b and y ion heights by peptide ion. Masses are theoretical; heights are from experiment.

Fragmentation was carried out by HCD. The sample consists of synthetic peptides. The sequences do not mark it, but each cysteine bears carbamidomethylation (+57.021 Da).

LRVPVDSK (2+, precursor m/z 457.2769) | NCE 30
147.113	13	y1
233.660	2	b4++
234.145	69	y2
270.192	6	b2
340.708	2	b6++
349.172	5	y3
369.261	6	b3
400.735	1	y7++
466.314	1	b4
545.293	4	y5
565.382	9	b5
644.361	3	y6
680.409	100	b6
767.441	10	b7

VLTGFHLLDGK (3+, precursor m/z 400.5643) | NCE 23
147.113	1	y1
204.134	19	y2
213.160	13	b2
319.161	2	y3
341.698	3	y6++
415.232	4	y7++
432.245	2	y4
443.743	9	y8++
494.267	100	y9++
545.329	4	y5
550.809	33	y10++
682.388	4	y6

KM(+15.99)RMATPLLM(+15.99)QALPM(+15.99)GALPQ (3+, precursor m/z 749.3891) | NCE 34
147.076	27	y1
244.129	100	y2
357.213	3	y3
416.712	1	b7++
473.254	1	b8++
529.796	1	b9++
603.314	3	b10++
634.316	1	b5
667.343	4	b11++
702.862	8	b12++
729.360	1	y7
735.364	2	b6
759.404	6	b13++
909.958	1	b16++
913.481	3	y9
945.477	3	b17++
945.501	3	b8
1205.620	1	b10
1404.716	1	b12
1517.800	5	b13

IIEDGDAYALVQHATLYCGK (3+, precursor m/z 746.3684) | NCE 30
147.113	14	y1
204.134	19	y2
227.175	77	b2
356.218	11	b3
364.165	42	y3
471.245	5	b4
475.232	7	y8++
527.228	38	y4
539.261	7	y9++
588.795	5	y10++
640.312	15	y5
645.337	15	y11++
680.856	20	y12++
741.360	22	y6
762.387	30	y13++
797.906	25	y14++
812.397	26	y7
855.419	13	y15++
883.930	33	y16++
941.444	43	y17++
949.456	42	y8
1005.965	100	y18++
1061.515	12	b10
1062.507	23	y19++
1077.515	31	y9
1176.583	37	y10
1289.667	23	y11
1360.704	24	y12
1523.767	9	y13

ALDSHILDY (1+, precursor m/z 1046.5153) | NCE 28
185.128	1	b2
297.108	1	y2
300.155	1	b3
387.187	1	b4
523.276	1	y4
524.246	75	b5
637.330	100	b6
660.335	9	y5
747.367	10	y6
750.414	39	b7
862.394	4	y7
865.441	43	b8

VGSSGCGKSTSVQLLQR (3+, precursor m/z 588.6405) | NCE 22
157.097	28	b2
175.119	15	y1
244.129	12	b3
265.176	3	y4++
303.178	19	y2
329.206	15	y5++
331.161	5	b4
367.169	2	b8++
378.740	14	y6++
388.183	3	b5
410.685	2	b9++
416.262	43	y3
422.256	4	y7++
472.780	3	y8++
504.724	15	b11++
529.346	55	y4
548.213	4	b6
554.259	13	b12++
608.854	19	y11++
618.288	42	b13++
657.404	75	y5
674.830	24	b14++
688.869	13	y12++
717.380	44	y13++
731.372	8	b15++
733.330	5	b8
756.473	11	y6
760.896	40	y14++
795.401	7	b16++
804.412	69	y15++
832.923	100	y16++
843.505	9	y7
1008.441	7	b11
1107.510	7	b12

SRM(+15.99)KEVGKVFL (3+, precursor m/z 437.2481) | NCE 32
132.102	100	y1
196.092	1	b3++
244.140	31	b2
260.139	17	b4++
279.170	75	y2
324.660	83	b5++
331.715	6	y6++
374.195	28	b6++
391.176	32	b3
402.705	3	b7++
460.284	3	y8++
466.753	100	b8++
506.334	8	y4
516.287	86	b9++
519.271	53	b4
563.355	81	y5
589.821	36	b10++
648.313	33	b5
662.424	34	y6
747.382	11	b6
791.466	6	y7
804.403	11	b7
932.498	5	b8

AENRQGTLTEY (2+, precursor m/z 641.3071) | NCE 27
182.081	92	y1
201.087	23	b2
412.171	20	y3
486.249	27	b9++
550.770	32	b10++
683.325	24	y6
757.359	27	b7
870.443	94	b8
971.490	100	b9
1081.527	20	y9
1100.533	57	b10